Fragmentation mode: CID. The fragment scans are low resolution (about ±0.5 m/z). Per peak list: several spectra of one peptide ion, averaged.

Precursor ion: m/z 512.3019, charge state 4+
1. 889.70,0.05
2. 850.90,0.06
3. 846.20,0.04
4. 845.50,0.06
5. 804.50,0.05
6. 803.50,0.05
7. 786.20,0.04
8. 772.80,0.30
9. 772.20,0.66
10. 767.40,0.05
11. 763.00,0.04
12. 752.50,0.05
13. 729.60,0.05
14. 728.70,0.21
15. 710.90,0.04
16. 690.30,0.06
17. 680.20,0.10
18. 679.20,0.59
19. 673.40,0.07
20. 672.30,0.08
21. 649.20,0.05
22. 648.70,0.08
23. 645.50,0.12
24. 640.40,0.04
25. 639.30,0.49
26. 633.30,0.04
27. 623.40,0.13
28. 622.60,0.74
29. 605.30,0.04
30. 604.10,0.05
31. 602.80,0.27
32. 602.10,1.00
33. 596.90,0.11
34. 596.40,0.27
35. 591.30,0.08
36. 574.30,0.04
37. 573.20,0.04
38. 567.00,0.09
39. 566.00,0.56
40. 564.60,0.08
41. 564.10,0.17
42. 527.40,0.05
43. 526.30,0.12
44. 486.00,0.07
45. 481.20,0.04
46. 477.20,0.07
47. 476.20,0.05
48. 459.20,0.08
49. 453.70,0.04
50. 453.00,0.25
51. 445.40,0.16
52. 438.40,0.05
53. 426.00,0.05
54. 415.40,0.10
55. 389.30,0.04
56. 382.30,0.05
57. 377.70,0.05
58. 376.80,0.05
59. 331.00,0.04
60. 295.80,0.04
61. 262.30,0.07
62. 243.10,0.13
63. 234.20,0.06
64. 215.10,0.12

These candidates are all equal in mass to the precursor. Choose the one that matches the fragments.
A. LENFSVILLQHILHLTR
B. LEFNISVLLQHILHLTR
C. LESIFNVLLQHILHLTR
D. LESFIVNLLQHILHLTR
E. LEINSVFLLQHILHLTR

A fits best. b and y ion matches: 24 for A, 19 for B, 20 for C, 22 for D and 18 for E.

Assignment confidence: very high
Annotated peaks: 215.10 (a2), 243.10 (b2), 389.30 (y3), 415.40 (y10^3+), 445.40 (y7^2+), 453.00 (y11^3+), 526.30 (y4), 527.40 (y4 13C), 564.10 (y14^3+), 566.00 (y9^2+), 573.20 (b5-H2O), 591.30 (b5), 602.10 (y15^3+), 622.60 (y10^2+), 639.30 (y5), 640.40 (y5 13C), 672.30 (b6-H2O), 679.20 (y11^2+), 690.30 (b6), 728.70 (y12^2+), 752.50 (y6), 772.20 (y13^2+), 803.50 (b7), 845.50 (y14^2+)